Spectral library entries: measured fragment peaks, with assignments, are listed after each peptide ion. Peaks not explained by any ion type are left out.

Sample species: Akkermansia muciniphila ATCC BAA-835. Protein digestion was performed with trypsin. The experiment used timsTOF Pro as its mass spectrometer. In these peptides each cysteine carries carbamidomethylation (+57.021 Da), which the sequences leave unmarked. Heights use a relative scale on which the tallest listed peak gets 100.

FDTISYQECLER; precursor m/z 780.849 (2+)
235.107 4 a2
263.102 20 b2
304.159 4 y2
346.140 36 b3-H2O
364.148 52 b3
417.245 7 y3
449.239 22 a4
459.219 24 b4-H2O
477.236 10 b4
542.741 4 y8²⁺
546.253 6 b5-H2O
564.260 4 b5
577.276 19 y4
590.270 5 y9-H2O²⁺
649.804 11 y10²⁺
650.306 12 y10²⁺ iso1
698.325 5 y11-H2O²⁺
706.314 32 y5
709.314 7 b6-H2O
727.329 6 b6
834.372 45 y6
855.382 6 b7
979.436 3 y7-H2O
997.440 23 y7
1066.445 6 y8-H2O
1084.468 82 y8
1197.556 5 y9
1280.592 19 y10-H2O
1298.596 3 y10
1560.688 100 parent
ID confidence: very high, 99%

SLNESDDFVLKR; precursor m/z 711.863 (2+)
315.166 2 b3
444.210 1 b4
515.365 1 y4
602.792 1 y10-H2O²⁺
603.291 1 y10-NH3²⁺
611.806 6 y10²⁺
662.431 5 y5
668.350 1 y11²⁺
702.857 1 parent-H2O²⁺
777.456 2 y6
892.484 3 y7
979.520 8 y8
1090.551 2 y9-H2O
1222.608 1 y10
1335.693 3 y11
1422.718 100 parent
ID confidence: very high, 99%

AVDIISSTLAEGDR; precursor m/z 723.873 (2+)
201.121 2 int(IS)
286.139 43 b3
342.203 5 int(DII)
347.168 7 y3
371.227 31 a4
399.223 56 b4
429.232 1 int(DIIS)
476.207 11 y4
484.310 9 a5
512.307 24 b5
547.245 25 y5
571.342 4 a6
581.321 4 b6-H2O
599.338 11 b6
638.819 2 y12²⁺
639.326 2 y12²⁺ iso1
660.327 21 y6
668.358 5 b7-H2O
686.368 2 b7
688.351 2 y13²⁺
761.378 23 y7
769.405 5 b8-H2O
787.421 3 b8
848.405 30 y8
882.491 3 b9-H2O
900.501 2 b9
917.429 5 y9-H2O
935.439 100 y9
1030.520 1 y10-H2O
1048.528 2 y10
1161.604 7 y11
1276.639 8 y12
ID confidence: very high, 99%

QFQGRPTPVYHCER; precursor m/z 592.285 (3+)
248.136 3 a2
464.190 11 y3
579.772 5 y9²⁺
601.248 22 y4
764.314 12 y5
798.385 3 b7-NH3
815.411 4 b7
863.383 3 y6
994.511 4 b9-NH3
1371.645 12 y11
1482.695 8 y12-NH3
1499.715 38 y12
1646.786 17 y13
1774.840 100 parent
ID confidence: very high, 99%